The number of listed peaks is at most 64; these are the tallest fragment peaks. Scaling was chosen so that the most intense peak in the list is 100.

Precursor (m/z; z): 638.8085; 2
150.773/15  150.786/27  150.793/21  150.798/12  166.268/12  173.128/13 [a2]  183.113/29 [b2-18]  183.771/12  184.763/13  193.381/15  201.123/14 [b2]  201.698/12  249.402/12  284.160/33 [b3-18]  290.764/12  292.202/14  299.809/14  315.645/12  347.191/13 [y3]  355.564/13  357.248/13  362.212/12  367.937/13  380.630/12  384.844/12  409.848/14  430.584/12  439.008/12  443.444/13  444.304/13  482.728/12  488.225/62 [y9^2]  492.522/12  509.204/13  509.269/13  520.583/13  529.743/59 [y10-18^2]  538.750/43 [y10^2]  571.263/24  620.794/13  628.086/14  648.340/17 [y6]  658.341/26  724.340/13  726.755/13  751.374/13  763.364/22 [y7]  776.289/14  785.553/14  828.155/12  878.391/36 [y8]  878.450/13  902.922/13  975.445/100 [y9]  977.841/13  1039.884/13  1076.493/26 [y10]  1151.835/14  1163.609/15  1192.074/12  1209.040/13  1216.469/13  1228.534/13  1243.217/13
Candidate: VTTPDDMAVAEK, 0.99
Modified residues: none; Monoisotopic mass: 1275.6017 Da; Explained intensity: 40%; Bonds covered: 6 of 11; Protein match: 2-C-methyl-D-erythritol 4-phosphate cytidylyltransferase, chloroplastic (CHLRE_16g679669v5, A8JAC5); Protein positions: 293-304; Precursor neutral mass: 1275.602 Da; Residues whose order the peaks leave open: V1-T2, M7-V9, A10-K12

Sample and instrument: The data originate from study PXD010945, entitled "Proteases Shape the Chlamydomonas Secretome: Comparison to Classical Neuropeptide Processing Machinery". Sample species: Chlamydomonas reinhardtii. Experimental condition: material: soluble secretome of mating gametes; extract: SDS-PAGE gel slice, tryptic digest. Digestion protease: trypsin. MS used: Orbitrap Fusion.